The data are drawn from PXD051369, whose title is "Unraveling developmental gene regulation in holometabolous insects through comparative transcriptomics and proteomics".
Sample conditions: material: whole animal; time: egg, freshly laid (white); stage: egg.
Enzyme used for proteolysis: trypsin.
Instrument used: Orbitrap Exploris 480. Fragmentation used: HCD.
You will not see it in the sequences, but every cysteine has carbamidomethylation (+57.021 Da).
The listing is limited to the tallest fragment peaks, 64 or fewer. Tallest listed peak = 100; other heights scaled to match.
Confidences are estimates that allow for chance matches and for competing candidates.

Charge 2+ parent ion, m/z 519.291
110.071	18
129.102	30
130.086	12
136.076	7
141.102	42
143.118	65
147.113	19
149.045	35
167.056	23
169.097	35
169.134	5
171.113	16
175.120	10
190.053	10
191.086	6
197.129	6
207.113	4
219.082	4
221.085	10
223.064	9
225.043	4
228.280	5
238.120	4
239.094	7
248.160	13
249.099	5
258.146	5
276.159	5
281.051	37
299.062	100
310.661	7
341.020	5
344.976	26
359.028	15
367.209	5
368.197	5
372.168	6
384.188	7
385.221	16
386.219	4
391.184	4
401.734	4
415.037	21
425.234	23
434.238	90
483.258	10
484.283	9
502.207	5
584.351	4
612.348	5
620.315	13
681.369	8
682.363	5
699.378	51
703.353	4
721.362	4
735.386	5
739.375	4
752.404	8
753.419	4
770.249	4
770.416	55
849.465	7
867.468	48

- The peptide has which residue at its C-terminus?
  K, that is, lysine.

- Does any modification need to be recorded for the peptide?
  The answer is no.

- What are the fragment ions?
  y1	147.113
y2	248.160
y3	385.221
y4	484.283
y5	612.348
y6	699.378
y7	770.416
y8	867.468
y8 2+	434.238
b2	171.113
y1-H2O	129.102
y1-NH3	130.086
y3-H2O	367.209
y3-NH3	368.197
y6-H2O	681.369
y7-H2O	752.404
y8-H2O	849.465
y8-H2O 2+	425.234
a2	143.118
internal PA-CO	141.102
internal PA	169.097
internal VP-CO	169.134
internal VP	197.129
internal PASQ	384.188
internal PASQV	483.258
internal PASQVH	620.315
Imm-H	110.071

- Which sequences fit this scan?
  {"AVPASQVHTK": "99%"}

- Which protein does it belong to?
  Trifunctional enzyme subunit alpha, mitochondrial (692820, Q2F686), residues 30 to 39.

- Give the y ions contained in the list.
  y1, y2, y3, y4, y5, y6, y7 and y8.

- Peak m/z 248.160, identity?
  m/z 248.160 corresponds to y2, i.e. the last 2 residues (TK), charge 1+.